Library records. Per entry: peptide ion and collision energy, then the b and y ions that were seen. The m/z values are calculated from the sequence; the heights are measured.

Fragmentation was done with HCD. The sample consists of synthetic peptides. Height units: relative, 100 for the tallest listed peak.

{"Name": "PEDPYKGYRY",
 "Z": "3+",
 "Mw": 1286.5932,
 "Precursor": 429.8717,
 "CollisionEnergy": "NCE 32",
 "ions": {"946.48": [9, "y7"], "849.43": [31, "y6"], "686.36": [60, "y5"], "602.25": [2, "b5"], "595.78": [5, "y9 2+"], "558.27": [100, "y4"], "531.26": [3, "y8 2+"], "501.25": [9, "y3"], "473.74": [30, "y7 2+"], "439.18": [11, "b4"], "425.22": [5, "y6 2+"], "343.68": [5, "y5 2+"], "342.13": [65, "b3"], "338.18": [6, "y2"], "227.10": [13, "b2"], "182.08": [8, "y1"]}}

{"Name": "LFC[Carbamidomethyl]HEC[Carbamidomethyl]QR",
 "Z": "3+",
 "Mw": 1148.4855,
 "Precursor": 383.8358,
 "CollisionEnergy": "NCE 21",
 "ions": {"729.31": [11, "y5"], "592.25": [8, "y4"], "518.71": [100, "y7 2+"], "463.21": [5, "y3"], "445.17": [65, "y6 2+"], "365.16": [14, "y5 2+"], "261.16": [4, "b2"], "175.12": [2, "y1"]}}

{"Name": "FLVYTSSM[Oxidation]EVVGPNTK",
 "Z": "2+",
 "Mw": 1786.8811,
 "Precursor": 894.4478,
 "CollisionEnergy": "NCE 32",
 "ions": {"1527.74": [4, "y14"], "1428.67": [17, "y13"], "1265.60": [22, "y12"], "1164.56": [19, "y11"], "1077.52": [9, "y10"], "1074.48": [1, "b9"], "990.49": [4, "y9"], "843.46": [10, "y8"], "714.41": [10, "y7"], "624.34": [1, "b5"], "615.35": [35, "y6"], "523.29": [1, "b4"], "516.28": [86, "y5"], "459.26": [25, "y4"], "362.20": [6, "y3"], "360.23": [23, "b3"], "261.16": [100, "b2"], "248.16": [7, "y2"], "147.11": [3, "y1"]}}

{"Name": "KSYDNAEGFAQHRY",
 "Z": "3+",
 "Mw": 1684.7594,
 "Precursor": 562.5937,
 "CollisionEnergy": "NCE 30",
 "ions": {"1307.58": [4, "y11"], "1083.47": [8, "b10"], "1078.51": [6, "y9"], "1012.44": [16, "b9"], "1007.47": [25, "y8"], "878.43": [69, "y7"], "865.37": [52, "b8"], "821.41": [19, "y6"], "808.35": [13, "b7"], "779.34": [100, "y13 2+"], "735.82": [50, "y12 2+"], "679.30": [37, "b6"], "674.80": [3, "b12 2+"], "674.34": [91, "y5"], "654.29": [31, "y11 2+"], "608.27": [19, "b5"], "603.30": [73, "y4"], "596.78": [32, "y10 2+"], "539.76": [9, "y9 2+"], "506.72": [5, "b9 2+"], "504.24": [13, "y8 2+"], "494.22": [14, "b4"], "475.24": [67, "y3"], "439.72": [46, "y7 2+"], "433.19": [6, "b8 2+"], "411.21": [16, "y6 2+"], "404.68": [7, "b7 2+"], "379.20": [4, "b3"], "340.16": [4, "b6 2+"], "338.18": [33, "y2"], "337.67": [38, "y5 2+"], "302.15": [8, "y4 2+"], "238.12": [11, "y3 2+"], "216.13": [8, "b2"]}}

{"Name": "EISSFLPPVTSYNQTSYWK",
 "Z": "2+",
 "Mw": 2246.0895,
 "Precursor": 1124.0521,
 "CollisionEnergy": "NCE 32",
 "ions": {"1683.84": [4, "y14"], "1570.75": [100, "y13"], "1473.70": [17, "y12"], "1376.65": [4, "y11"], "1277.58": [15, "y10"], "1176.53": [9, "y9"], "1089.50": [5, "y8"], "926.44": [7, "y7"], "842.42": [1, "y14 2+"], "812.39": [3, "y6"], "785.88": [68, "y13 2+"], "737.35": [4, "y12 2+"], "684.34": [5, "y5"], "677.35": [3, "b6"], "583.29": [5, "y4"], "564.27": [18, "b5"], "496.26": [4, "y3"], "333.19": [8, "y2"], "330.17": [5, "b3"], "243.13": [15, "b2"], "147.11": [3, "y1"]}}

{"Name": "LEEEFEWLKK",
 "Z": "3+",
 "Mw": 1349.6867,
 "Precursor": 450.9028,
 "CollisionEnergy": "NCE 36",
 "ions": {"1108.57": [1, "y8"], "979.52": [18, "y7"], "850.48": [41, "y6"], "703.41": [37, "y5"], "574.37": [75, "y4"], "501.22": [7, "b4"], "425.74": [9, "y6 2+"], "388.29": [51, "y3"], "372.18": [15, "b3"], "287.69": [2, "y4 2+"], "275.21": [100, "y2"], "243.13": [46, "b2"], "147.11": [56, "y1"]}}

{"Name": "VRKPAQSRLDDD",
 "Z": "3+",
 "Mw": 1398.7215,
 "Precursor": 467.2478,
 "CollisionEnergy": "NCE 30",
 "ions": {"919.41": [11, "y8"], "848.37": [25, "y7"], "720.32": [59, "y6"], "650.83": [9, "y11 2+"], "633.85": [100, "b11 2+"], "633.28": [7, "y5"], "576.34": [53, "b10 2+"], "572.78": [4, "y10 2+"], "552.36": [11, "b5"], "518.82": [4, "b9 2+"], "508.74": [10, "y9 2+"], "462.28": [11, "b8 2+"], "424.69": [4, "y7 2+"], "384.27": [26, "b3"], "340.71": [4, "b6 2+"], "276.68": [15, "b5 2+"], "256.18": [9, "b2"], "249.07": [13, "y2"], "241.17": [8, "b4 2+"], "134.04": [44, "y1"]}}

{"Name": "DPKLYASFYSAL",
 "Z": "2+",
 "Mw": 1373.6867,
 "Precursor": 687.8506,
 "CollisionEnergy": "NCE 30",
 "ions": {"1243.60": [8, "b11"], "1172.56": [13, "b10"], "1085.53": [27, "b9"], "922.47": [100, "b8"], "775.40": [62, "b7"], "622.30": [5, "b11 2+"], "617.33": [23, "b5"], "586.78": [14, "b10 2+"], "461.74": [12, "b8 2+"], "454.27": [21, "b4"], "453.23": [14, "y4"], "341.18": [12, "b3"], "290.17": [24, "y3"], "213.09": [5, "b2"], "203.14": [89, "y2"], "132.10": [51, "y1"]}}